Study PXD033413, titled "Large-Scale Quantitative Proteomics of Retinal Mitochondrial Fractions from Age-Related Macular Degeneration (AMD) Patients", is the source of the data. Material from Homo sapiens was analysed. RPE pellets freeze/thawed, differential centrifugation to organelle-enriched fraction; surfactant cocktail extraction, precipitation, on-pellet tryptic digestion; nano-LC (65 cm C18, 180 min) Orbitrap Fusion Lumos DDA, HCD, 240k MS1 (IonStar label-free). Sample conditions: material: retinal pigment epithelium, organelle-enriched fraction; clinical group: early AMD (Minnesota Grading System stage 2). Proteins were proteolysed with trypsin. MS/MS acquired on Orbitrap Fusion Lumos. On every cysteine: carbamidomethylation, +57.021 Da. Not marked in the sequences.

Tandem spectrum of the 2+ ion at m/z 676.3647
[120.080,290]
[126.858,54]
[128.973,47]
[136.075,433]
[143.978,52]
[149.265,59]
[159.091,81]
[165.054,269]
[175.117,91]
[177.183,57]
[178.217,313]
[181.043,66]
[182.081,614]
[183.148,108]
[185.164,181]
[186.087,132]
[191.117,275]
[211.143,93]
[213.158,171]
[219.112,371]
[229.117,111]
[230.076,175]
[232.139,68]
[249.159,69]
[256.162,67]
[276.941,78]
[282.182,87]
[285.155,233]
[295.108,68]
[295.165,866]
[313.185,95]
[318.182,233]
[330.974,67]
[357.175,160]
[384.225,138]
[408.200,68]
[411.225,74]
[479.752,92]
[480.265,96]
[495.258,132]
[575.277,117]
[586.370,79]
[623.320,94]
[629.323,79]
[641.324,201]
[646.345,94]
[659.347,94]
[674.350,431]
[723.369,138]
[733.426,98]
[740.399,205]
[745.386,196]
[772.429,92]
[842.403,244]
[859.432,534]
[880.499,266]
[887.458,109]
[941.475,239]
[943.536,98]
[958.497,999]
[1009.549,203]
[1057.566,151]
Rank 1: AFVEQVANVVLY, 0.99
Precursor mass error: -2.6 ppm
Cleavages seen: 9 of 11
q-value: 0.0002
Protein match: S-arrestin (SAG, P10523)
Species: Homo sapiens
Precursor neutral mass: 1350.715 Da
Fragment matches: b9 at 958.497; y2 at 295.165; y1 at 182.081; b8 at 859.432; Imm-Y at 136.075; b6 at 674.350; b2 at 219.112; Imm-F at 120.080; a2 at 191.117; b8-NH3 at 842.403; b9-NH3 at 941.475; VAN internal at 285.155; b3 at 318.182; b7 at 745.386; VL-CO internal at 185.164; VL internal at 213.158; VEQ internal at 357.175; b10 at 1057.566; VANV internal at 384.225; AN internal at 186.087; b5 at 575.277; VE internal at 229.117; NVV internal at 313.185